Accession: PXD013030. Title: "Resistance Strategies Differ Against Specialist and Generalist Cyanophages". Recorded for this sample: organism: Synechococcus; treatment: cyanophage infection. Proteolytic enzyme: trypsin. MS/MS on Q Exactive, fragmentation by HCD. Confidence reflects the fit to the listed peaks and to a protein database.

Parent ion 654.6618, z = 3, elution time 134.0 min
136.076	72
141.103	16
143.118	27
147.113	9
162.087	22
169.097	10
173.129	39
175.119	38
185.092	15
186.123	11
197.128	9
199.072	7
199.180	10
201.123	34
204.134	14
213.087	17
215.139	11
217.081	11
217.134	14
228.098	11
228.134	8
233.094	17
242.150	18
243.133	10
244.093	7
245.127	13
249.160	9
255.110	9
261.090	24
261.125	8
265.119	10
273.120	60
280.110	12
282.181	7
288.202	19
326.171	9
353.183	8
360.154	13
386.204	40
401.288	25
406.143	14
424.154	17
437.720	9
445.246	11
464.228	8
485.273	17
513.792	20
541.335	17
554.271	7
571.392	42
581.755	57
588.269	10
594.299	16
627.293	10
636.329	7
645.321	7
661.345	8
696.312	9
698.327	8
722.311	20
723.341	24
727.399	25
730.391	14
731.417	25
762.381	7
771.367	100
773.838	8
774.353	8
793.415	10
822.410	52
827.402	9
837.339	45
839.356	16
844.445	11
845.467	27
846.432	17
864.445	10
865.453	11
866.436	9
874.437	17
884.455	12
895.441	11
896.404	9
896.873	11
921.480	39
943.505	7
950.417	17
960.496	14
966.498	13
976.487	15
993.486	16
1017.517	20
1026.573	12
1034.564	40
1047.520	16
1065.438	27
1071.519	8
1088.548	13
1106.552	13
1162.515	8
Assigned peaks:
175.119,y1 +R
288.202,y2 +L
401.288,y3 +L
571.392,y5 +GL
731.417,y6 +C[Carbamidomethyl]
845.467,y7 +N
960.496,y8 +D
1017.517,y9 +G
1088.548,y10 +A
186.123,b1 +[Carbamidomethyl]-K
541.335,b4 +LLE
727.399,b6 +EG
874.437,b7 +M[Oxidation]
437.720,b7++
1071.519,y10-NH3
282.181,b2-NH3
141.103,b2-H2O++
464.228,b8-H2O++
Proposed peptides: {"[Carbamidomethyl]-KLLEEGM[Oxidation]AGDNC[Carbamidomethyl]GLLLR": "about even", "K[Carbamidomethyl]LLEEGM[Oxidation]AGDNC[Carbamidomethyl]GLLLR": "less likely"}
Positional isomers that this scan does not fully resolve.
Neutral mass: 1960.964 Da